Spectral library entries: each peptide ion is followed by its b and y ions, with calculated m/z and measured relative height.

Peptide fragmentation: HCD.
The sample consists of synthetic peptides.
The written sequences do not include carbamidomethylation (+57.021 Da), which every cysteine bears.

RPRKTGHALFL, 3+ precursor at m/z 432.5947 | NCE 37
132.1019 156 y1+
205.6348 13 b3++
254.1611 17 b2+
279.1703 232 y2+
348.7168 10 b6++
410.2623 30 b3+
417.2463 366 b7++
443.7609 62 y8++
452.7648 999 b8++
509.3069 499 b9++
582.8411 59 b10++
696.4264 29 b6+

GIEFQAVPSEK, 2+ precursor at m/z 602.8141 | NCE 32
147.1128 26 y1+
171.1128 293 b2+
276.1554 17 y2+
300.1554 157 b3+
363.1874 54 y3+
379.7058 11 y7++
447.2238 20 b4+
453.2400 19 y8++
460.2402 999 y4+
559.3086 136 y5+
575.2824 24 b5+
630.3457 252 y6+
646.3195 18 b6+
745.3879 10 b7+
758.4043 137 y7+
905.4727 169 y8+
1034.5153 100 y9+
1058.5153 2 b10+

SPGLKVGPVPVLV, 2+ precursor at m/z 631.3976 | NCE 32
118.0863 28 y1+
185.0921 67 b2+
231.1703 631 y2+
242.1135 66 b3+
330.2387 15 y3+
355.1976 86 b4+
368.7213 57 b8++
418.2554 147 b9++
427.2915 402 y4+
466.7818 999 b10++
483.2926 63 b5+
516.3160 263 b11++
572.8581 40 b12++
582.3610 100 b6+
587.8815 7 y12++
623.4127 11 y6+
639.3824 61 b7+
680.4341 16 y7+
736.4352 51 b8+
779.5026 12 y8+
835.5036 770 b9+
907.5975 31 y9+
932.5564 10 b10+
1020.6816 4 y10+
1031.6248 380 b11+
1077.7030 18 y11+
1144.7089 17 b12+

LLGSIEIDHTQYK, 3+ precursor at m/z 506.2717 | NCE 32
147.1128 143 y1+
227.1754 278 b2+
284.1969 21 b3+
310.1761 183 y2+
338.6743 28 y5++
371.2289 20 b4+
396.1878 29 y6++
438.2347 71 y3+
452.7298 82 y7++
517.2511 211 y8++
539.2824 203 y4+
540.2902 46 b10++
573.7931 280 y9++
617.3091 171 y10++
645.8199 999 y11++
676.3413 268 y5+
685.8512 7 b12++
702.3619 272 y12++
791.3682 446 y6+
904.4523 422 y7+
1033.4949 431 y8+
1146.5790 43 y9+
1233.6110 15 y10+
1290.6324 16 y11+

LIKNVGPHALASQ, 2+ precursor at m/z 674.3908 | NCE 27
147.0764 424 y1+
227.1754 239 b2+
234.1084 540 y2+
305.1456 195 y3+
355.2704 62 b3+
418.2296 115 y4+
430.2610 42 b8++
465.7796 161 b9++
469.3133 217 b4+
489.2667 88 y5+
522.3217 198 b10++
557.8402 357 b11++
561.3067 999 y11++
568.3817 310 b5+
601.3562 339 b12++
617.8488 168 y12++
625.4032 101 b6+
626.3256 79 y6+
723.3784 186 y7+
780.3999 487 y8+
859.5148 96 b8+
879.4683 157 y9+
930.5519 135 b9+
993.5112 432 y10+
1043.6360 171 b10+
1114.6731 215 b11+
1121.6062 322 y11+
1201.7052 111 b12+
1234.6902 10 y12+

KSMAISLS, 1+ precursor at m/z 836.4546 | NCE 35
106.0499 19 y1+
216.1343 215 b2+
219.1339 94 y2+
306.1660 29 y3+
347.1747 250 b3+
418.2119 924 b4+
531.2960 999 b5+
618.3279 579 b6+
731.4120 381 b7+

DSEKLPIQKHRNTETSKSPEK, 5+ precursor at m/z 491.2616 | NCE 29
147.1128 729 y1+
187.1077 249 y3++
203.0663 247 b2+
230.6237 276 y4++
276.1554 123 y2+
294.6712 47 y5++
332.1089 55 b3+
335.6740 253 b6++
373.2082 578 y3+
388.7111 151 y7++
426.2213 68 y11+++
460.2402 402 y4+
471.9075 286 y12+++
514.6059 503 y13+++
557.2921 825 y14+++
559.6287 133 b14+++
573.2878 851 b5+
593.3112 193 b15+++
594.9868 215 y15+++
622.3219 263 b16+++
627.3376 999 y16+++
665.0202 268 b17+++
665.0323 268 y17+++
670.3406 251 b6+
707.3577 219 y12++